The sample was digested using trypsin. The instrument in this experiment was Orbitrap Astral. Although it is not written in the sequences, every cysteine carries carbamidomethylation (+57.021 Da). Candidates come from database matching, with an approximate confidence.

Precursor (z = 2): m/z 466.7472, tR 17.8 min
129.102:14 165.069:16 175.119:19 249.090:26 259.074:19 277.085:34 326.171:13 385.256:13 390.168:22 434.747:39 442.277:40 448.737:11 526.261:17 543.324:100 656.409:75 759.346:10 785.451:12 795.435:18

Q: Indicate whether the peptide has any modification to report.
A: Yes, it carries oxidation on M1.

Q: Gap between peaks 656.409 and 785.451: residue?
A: The step is 129.042; glutamate (E) has residue mass 129.043 and matches it.

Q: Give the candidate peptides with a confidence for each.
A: M(ox)EITGPLR
ID confidence: 99%

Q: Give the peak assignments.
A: {"543.324": "y5", "656.409": "y6", "442.277": "y4", "434.747": "prec-CH4SO(2+)", "277.085": "b2", "249.090": "a2", "390.168": "b3", "175.119": "y1", "259.074": "b2-H2O", "326.171": "b3-CH4SO", "385.256": "y3", "785.451": "y7"}

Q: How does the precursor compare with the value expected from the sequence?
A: The expected m/z is 466.7471, making the error +0.2 ppm.

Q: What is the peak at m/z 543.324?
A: m/z: 543.324 | Ion: y5 | Description: the last 5 residues (TGPLR), charge 1+

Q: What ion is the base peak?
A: You are looking at y5 at m/z 543.324, which corresponds to the last 5 residues (TGPLR), charge 1+.